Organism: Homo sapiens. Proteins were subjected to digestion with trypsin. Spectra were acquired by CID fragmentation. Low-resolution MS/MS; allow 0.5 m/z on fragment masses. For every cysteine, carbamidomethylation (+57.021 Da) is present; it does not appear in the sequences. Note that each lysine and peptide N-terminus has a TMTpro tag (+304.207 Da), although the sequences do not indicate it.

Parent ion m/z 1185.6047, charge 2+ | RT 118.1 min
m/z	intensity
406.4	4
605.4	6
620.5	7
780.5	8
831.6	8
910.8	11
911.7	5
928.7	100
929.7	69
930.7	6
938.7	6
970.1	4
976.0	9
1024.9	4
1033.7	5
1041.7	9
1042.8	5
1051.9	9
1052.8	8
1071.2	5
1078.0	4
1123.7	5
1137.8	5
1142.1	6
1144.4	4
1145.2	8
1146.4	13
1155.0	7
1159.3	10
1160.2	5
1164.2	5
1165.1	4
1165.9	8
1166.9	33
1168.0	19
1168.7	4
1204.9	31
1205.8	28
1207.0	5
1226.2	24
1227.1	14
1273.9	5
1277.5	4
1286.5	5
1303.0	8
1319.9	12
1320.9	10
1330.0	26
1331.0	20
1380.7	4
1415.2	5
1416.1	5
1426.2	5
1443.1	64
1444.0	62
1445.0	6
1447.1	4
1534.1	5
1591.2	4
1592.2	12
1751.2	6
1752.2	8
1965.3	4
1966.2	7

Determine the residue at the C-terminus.
Arginine (R)

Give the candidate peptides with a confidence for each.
{"TTLCGTLDYLPPEMIEGR": "very high"}

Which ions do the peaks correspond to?
406.4 (b1) | 780.5 (b4) | 831.6 (y7) | 910.8 (a6) | 928.7 (y8) | 929.7 (y8 iso1) | 938.7 (b6) | 1024.9 (y9-NH3) | 1033.7 (b7-H2O) | 1041.7 (y9) | 1042.8 (y9 iso1) | 1051.9 (b7) | 1052.8 (b7 iso1) | 1166.9 (b8) | 1168.0 (b8 iso1) | 1204.9 (y10) | 1205.8 (y10 iso1) | 1319.9 (y11) | 1320.9 (y11 iso1) | 1330.0 (b9) | 1331.0 (b9 iso1) | 1443.1 (b10) | 1444.0 (b10 iso1) | 1534.1 (y13) | 1591.2 (y14) | 1751.2 (y15) | 1965.3 (y17)